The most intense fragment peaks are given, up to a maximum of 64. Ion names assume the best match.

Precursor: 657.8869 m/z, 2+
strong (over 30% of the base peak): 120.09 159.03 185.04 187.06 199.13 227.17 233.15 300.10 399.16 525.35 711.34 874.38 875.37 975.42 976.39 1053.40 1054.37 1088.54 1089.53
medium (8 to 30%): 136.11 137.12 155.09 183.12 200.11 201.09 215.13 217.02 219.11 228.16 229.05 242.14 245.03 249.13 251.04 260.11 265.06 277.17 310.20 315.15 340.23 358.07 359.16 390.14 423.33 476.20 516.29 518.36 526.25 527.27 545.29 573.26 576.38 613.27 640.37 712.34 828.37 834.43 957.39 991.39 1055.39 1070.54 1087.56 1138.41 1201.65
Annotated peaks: 975.42 (y8), 199.13 (a2), 227.17 (b2), 1088.54 (y9), 874.38 (y7), 976.39 (y8+i), 1089.53 (y9+i), 711.34 (y6), 185.04 (y1), 525.35 (y4), 875.37 (y7+i), 136.11 (imm Y), 640.37 (y5), 526.25 (y4+i), 712.34 (y6+i), 423.33 (b4-H2O), 340.23 (b3), 1070.54 (y9-H2O), 1201.65 (y10)
Call: LLLTYADNILR(+10)
Confidence in the match: confident, 99%
Other candidates: none found
Elemental formula: C54[13C]6H101N11[15N]4O17
Calculated monoisotopic mass: 1313.7583 Da
Precursor error: +0.8 ppm
Share of listed intensity explained: 47%
Backbone bonds with an ion: 8 of 10
Source protein: Peptide-N(4)-(N-acetyl-beta-glucosaminyl)asparagine amidase (NGLY1, Q96IV0)
Location: 34-44
Taxon: Homo sapiens

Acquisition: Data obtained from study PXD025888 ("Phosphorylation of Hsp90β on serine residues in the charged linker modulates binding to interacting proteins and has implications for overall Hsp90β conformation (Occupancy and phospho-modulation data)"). The biological material was derived from Homo sapiens. Source instrument: Orbitrap Fusion. The fragment scans are low resolution (about ±0.5 m/z).